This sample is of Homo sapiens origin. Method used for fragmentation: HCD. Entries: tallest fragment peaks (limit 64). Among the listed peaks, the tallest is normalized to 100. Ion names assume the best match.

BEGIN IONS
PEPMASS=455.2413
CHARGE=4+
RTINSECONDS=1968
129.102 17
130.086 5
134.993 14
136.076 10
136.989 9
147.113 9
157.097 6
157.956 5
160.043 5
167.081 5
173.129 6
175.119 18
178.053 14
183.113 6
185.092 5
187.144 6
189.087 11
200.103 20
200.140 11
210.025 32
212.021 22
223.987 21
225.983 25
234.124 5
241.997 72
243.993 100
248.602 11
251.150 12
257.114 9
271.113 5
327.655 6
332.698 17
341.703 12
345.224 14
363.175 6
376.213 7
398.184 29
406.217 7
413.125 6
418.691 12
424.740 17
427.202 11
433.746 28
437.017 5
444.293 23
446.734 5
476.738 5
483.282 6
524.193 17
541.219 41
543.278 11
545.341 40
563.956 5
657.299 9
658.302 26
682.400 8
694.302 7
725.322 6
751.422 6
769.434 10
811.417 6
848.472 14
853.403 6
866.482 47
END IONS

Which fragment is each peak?
175.119 = y1 +R | 345.224 = y3 +VA | 444.293 = y4 +V | 545.341 = y5 +T | 682.400 = y6 +H | 341.703 = y6++ | 769.434 = y7 +S | 866.482 = y8 +P | 433.746 = y8++ | 483.282 = y9++ +V | 563.956 = y15+++ | 541.219 = b4 | 271.113 = b4++ | 327.655 = b5++ +L | 363.175 = b6++ +A | 853.403 = b7 +Q | 427.202 = b7++ | 476.738 = b8++ +V | 332.698 = y6-H2O++ | 751.422 = y7-H2O | 376.213 = y7-H2O++ | 848.472 = y8-H2O | 424.740 = y8-H2O++ | 524.193 = b4-NH3 | 418.691 = b7-NH3++ | 413.125 = int DC(cam)H

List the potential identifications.
KDC(cam)HLAQVPSHTVVAR, 0.99